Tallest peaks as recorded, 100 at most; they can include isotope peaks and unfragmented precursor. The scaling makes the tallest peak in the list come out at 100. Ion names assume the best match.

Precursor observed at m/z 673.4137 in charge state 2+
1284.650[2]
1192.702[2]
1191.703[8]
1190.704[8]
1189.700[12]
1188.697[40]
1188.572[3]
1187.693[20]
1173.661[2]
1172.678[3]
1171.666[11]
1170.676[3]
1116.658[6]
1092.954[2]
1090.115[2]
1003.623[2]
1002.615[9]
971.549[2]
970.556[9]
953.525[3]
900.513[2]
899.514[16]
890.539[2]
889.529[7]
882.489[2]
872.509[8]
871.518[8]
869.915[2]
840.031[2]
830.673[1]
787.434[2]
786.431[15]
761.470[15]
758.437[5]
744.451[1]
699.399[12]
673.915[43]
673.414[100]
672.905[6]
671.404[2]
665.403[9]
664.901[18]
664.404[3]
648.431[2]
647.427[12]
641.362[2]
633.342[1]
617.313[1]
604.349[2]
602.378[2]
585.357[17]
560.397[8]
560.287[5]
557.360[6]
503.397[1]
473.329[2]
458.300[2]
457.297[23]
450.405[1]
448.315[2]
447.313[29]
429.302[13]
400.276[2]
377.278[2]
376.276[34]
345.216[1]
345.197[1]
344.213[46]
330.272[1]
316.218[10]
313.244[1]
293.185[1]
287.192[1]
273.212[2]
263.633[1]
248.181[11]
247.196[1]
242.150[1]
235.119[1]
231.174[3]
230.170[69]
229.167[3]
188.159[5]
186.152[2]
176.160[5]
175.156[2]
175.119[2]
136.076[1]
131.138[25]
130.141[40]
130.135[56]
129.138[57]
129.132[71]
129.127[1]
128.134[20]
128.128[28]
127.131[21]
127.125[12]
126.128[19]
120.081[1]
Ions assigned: prec^2 at 673.414 | reporter ion at 129.132 | tag ion at 230.170 | reporter ion at 129.138 | reporter ion at 130.135 | b1 at 344.213 | prec^2+i at 673.915 | reporter ion at 130.141 | y1 at 376.276 | y2 at 447.313 | reporter ion at 128.128 | reporter ion at 131.138 | b2 at 457.297 | reporter ion at 127.131 | reporter ion at 128.134 | reporter ion at 126.128 | prec-17^2 at 664.901 | b3 at 585.357 | b6 at 899.514 | y5 at 761.470 | b5 at 786.431 | a2 at 429.302 | b4 at 699.399 | y4 at 647.427 | reporter ion at 127.125 | a1 at 316.218 | prec-17^2+i at 665.403 | y7 at 1002.615 | b7 at 970.556 | y3 at 560.397 | y6-17 at 872.509 | y6-18 at 871.518 | y6 at 889.529 | a3 at 557.360 | a5 at 758.437 | prec-18^2 at 664.404 | tag ion+i at 231.174 | b7-17 at 953.525 | y2+i at 448.315 | y6+i at 890.539 | y1+i at 377.278 | b6+i at 900.513 | a4 at 671.404 | y4+i at 648.431 | b6-17 at 882.489 | b5+i at 787.434 | b2+i at 458.300 | y7+i at 1003.623 | y5-17 at 744.451 | b1+i at 345.216 | reporter ion at 129.127 | internal LQ at 242.150
Match: (tmt)-NLQNSLAK(tmt) (confidence 99%)
PTMs: a TMT 6/10/11-plex tag on the N-terminus and a TMT 6/10/11-plex tag on K8; Molecular formula: C53[13C]8H106N14[15N]2O17; Theoretical neutral mass: 1344.8131 Da; Share of listed intensity explained: 82%; Cleavages seen: 7 of 7; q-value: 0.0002; Protein match: Unconventional myosin-Vc (MYO5C, Q9NQX4); Protein positions: 1621-1628; Protein's organism: Homo sapiens; Neutral mass: 1344.813 Da; Stretches of unproven order: none

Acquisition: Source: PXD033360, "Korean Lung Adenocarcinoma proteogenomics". The analysed material came from Homo sapiens. Proteogenomic study of lung adenocarcinoma in never-smokers lacking EGFR and ALK alterations, integrating genome, transcriptome and TMT-based proteome and phosphoproteome of tumors and adjacent normal tissue. Tumors were classified into proliferation, immune, angiogenesis and metabolism subgroups with distinct outcomes. Each run is one high-pH fraction of a TMT 10-plex set mixing several patients' samples. Sample details: material: lung tissue; clinical group: never-smoker lung adenocarcinoma without EGFR or ALK alteration; extract: tryptic peptides, high-pH reversed-phase fraction, global proteome; fraction: 13. Digestion enzyme: trypsin. Peptides were fragmented with HCD and the spectra were recorded on Q Exactive.